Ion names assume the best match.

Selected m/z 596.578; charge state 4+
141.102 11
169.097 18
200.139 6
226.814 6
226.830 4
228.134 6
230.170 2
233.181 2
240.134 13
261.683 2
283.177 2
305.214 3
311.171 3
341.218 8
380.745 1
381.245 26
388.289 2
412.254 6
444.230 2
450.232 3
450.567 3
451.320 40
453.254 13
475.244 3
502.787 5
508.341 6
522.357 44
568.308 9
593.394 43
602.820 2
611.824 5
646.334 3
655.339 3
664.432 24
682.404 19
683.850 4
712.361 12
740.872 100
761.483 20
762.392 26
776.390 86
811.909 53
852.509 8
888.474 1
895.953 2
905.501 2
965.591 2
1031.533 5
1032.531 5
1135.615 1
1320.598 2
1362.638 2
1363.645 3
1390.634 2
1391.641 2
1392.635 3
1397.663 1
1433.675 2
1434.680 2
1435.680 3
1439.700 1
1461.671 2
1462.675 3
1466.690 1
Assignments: y1 +K[+304.2071] (451.320) | y2 +A (522.357) | y2++ (261.683) | y3 +A (593.394) | y4 +A (664.432) | y5 +P (761.483) | y5++ (381.245) | b5 (905.501) | b5++ (453.254) | b6++ +V (502.787) | b7 +M (1135.615) | b7++ (568.308) | b8++ +S (611.824) | b9++ +S (655.339) | b10++ +G (683.850) | b11++ +G (712.361) | b12++ +G (740.872) | b13++ +A (776.390) | b14++ +A (811.909) | b16++ +PA (895.953) | b5-NH3 (888.474) | b8-H2O++ (602.820) | b9-H2O++ (646.334) | int(AP-CO) (141.102) | int(AP) (169.097) | int(AAP) (240.134) | int(AAPA) (311.171) | tag ion (305.214)
Shortlist:
  [+304.2071]-VTREDVMSSGGGAAPAAAK[+304.2071] 99%
Modifications: a TMTpro tag on the N-terminus and a TMTpro tag on K19 | Molecular formula: C88[13C]14H173N25[15N]4O33S | Cleavages seen: 14 of 18 | From protein: Dihydrolipoamide acetyltransferase component of pyruvate dehydrogenase complex (pdhC, Q6MPR6) | Position in protein: 271-289 | Order not shown by the fragments: V1-D5

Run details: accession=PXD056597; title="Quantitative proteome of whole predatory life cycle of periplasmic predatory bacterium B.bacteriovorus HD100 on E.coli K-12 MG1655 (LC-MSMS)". Derived from Bdellovibrio bacteriovorus HD100. Experimental condition: strain: HD100 and K-12 MG1655; material: cell pellet; genotype: wild type; medium: Ca/HEPES buffer. Cleavage enzyme: trypsin. What were the spectra measured on? Orbitrap Fusion Lumos.